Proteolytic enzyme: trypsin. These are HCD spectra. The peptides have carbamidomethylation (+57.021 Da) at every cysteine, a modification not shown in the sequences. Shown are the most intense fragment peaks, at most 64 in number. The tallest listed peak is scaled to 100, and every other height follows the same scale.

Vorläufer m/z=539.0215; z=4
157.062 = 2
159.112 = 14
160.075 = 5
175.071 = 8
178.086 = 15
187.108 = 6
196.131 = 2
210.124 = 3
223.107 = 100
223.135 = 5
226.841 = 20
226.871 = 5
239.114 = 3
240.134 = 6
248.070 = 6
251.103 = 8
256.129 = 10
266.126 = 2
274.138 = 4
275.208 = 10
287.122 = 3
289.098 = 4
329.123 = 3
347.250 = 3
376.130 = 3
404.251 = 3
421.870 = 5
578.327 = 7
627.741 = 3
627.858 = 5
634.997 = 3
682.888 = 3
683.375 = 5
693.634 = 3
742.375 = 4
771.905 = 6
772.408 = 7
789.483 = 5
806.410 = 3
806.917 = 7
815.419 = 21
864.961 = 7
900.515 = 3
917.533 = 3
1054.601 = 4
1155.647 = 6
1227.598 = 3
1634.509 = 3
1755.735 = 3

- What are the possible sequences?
  SYSSVSCQVTHQGKTVEKK
Chance of being right: 0.99

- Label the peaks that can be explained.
    275.208 y2
  404.251 y3
  789.483 y7
  917.533 y8
  1054.601 y9
  1155.647 y10
  578.327 y10^2+
  627.858 y11^2+
  771.905 y13^2+
  815.419 y14^2+
  864.961 y15^2+
  634.997 y17^3+
  251.103 b2
  900.515 y8-NH3
  682.888 y12-H2O^2+
  683.375 y12-NH3^2+
  806.410 y14-H2O^2+
  806.917 y14-NH3^2+
  223.107 a2
  157.062 internal-SS-H2O
  159.112 internal-SV-CO
  175.071 internal-SS
  187.108 internal-SV
  239.114 internal-TH
  248.070 internal-SC
  256.129 internal-SSV-H2O
  266.126 internal-HQ
  274.138 internal-SSV
  289.098 internal-CQ
  376.130 internal-SCQ
  772.408 y13^2+ isotope

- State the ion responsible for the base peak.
  m/z: 223.107 | Ion: a2 | Description: the first 2 residues (SY), charge 1+, minus CO

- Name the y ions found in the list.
  y2, y3, y7, y8, y9, y10, y11, y13, y14, y15 and y17.

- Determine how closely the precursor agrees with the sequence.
  The calculated value is m/z 539.0218, and the resulting error is -0.6 ppm.